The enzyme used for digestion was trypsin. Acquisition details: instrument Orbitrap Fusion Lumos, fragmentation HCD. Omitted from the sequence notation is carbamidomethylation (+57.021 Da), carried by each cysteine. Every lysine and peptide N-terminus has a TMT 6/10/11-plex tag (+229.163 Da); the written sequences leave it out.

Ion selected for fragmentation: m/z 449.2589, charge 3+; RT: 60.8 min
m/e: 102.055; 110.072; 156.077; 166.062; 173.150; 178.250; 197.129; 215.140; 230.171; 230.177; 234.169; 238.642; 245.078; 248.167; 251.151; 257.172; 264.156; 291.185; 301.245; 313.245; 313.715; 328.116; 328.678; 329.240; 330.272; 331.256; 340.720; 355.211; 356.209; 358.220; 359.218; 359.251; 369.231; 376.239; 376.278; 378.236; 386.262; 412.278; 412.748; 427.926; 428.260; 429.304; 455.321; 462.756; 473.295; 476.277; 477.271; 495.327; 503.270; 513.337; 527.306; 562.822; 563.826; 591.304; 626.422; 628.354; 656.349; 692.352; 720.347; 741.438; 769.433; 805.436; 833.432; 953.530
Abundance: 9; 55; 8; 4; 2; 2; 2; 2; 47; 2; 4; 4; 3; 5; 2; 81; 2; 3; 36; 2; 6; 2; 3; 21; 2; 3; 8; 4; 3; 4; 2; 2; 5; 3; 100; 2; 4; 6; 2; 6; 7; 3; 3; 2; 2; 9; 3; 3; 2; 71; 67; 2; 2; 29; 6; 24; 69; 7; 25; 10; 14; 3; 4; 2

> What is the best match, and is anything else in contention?
1. VM[Oxidation]DEIHK (secure)

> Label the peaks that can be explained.
y1 at 376.278 | y2 at 513.337 | y2²⁺ at 257.172 | y3 at 626.422 | y3²⁺ at 313.715 | y4²⁺ at 378.236 | b1 at 329.240 | b2 at 476.277 | b3 at 591.304 | b4 at 720.347 | b5 at 833.432 | y1-NH3 at 359.251 | y2-H2O at 495.327 | y4-H2O²⁺ at 369.231 | y6-CH4SO at 953.530 | b2-CH4SO at 412.278 | b3-CH4SO at 527.306 | b4-CH4SO at 656.349 | b5-CH4SO at 769.433 | a1 at 301.245 | a4 at 692.352 | a5 at 805.436 | prec-CH4SO³⁺ at 427.926 | internal-DE at 245.078 | internal-IH at 251.151 | immonium E at 102.055 | immonium H at 110.072 | whole tag at 230.171 | prec-CH4SO³⁺ 13C at 428.260

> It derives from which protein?
Nitrate reductase (Dhaf_0550, B8FUX1), residues 48 to 54.

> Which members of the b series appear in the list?
b1, b2, b3, b4 and b5.

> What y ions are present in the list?
y1, y2, y3 and y4.

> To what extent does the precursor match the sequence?
Calc. m/z 449.2565, error +5.3 ppm.